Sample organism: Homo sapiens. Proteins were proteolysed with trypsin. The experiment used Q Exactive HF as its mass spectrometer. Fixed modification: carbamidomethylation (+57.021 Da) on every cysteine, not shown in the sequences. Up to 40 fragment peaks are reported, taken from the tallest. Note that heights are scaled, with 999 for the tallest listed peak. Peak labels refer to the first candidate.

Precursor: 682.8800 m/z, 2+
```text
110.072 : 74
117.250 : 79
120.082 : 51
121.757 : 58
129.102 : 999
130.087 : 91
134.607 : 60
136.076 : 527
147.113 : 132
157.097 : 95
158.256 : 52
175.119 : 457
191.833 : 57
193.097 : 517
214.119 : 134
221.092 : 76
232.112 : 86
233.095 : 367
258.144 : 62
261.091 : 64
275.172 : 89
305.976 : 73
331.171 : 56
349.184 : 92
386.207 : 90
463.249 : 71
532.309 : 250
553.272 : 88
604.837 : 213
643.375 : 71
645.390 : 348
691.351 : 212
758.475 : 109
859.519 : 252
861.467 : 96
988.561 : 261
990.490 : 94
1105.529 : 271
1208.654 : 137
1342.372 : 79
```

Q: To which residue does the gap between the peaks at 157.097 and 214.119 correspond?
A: The distance between the peaks is 57.022, which fits the residue mass of glycine (G), 57.021.

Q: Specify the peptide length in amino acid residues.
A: Length: 12 residues.

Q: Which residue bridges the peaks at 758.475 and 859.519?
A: Spacing 101.044 -> threonine (T), residue mass 101.048.

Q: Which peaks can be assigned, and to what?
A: 129.102 is a2, 130.087 is y1-NH3, 136.076 is imm. Y, 147.113 is y1, 157.097 is b2, 193.097 is int GY-CO, 214.119 is b3, 221.092 is int GY, 258.144 is y2-NH3, 275.172 is y2, 386.207 is y3-H2O, 532.309 is y4, 604.837 is y10²⁺, 645.390 is y5, 758.475 is y6, 859.519 is y7, 988.561 is y8, 1208.654 is y10

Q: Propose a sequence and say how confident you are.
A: GVGYETILKEQK, 0.90

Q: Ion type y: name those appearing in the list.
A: y1, y2, y4, y5, y6, y7, y8 and y10.

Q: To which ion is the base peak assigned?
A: Ion a2 is the peak at m/z 129.102: the first 2 residues (GV), charge 1+, minus CO.

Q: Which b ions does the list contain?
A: b2 and b3.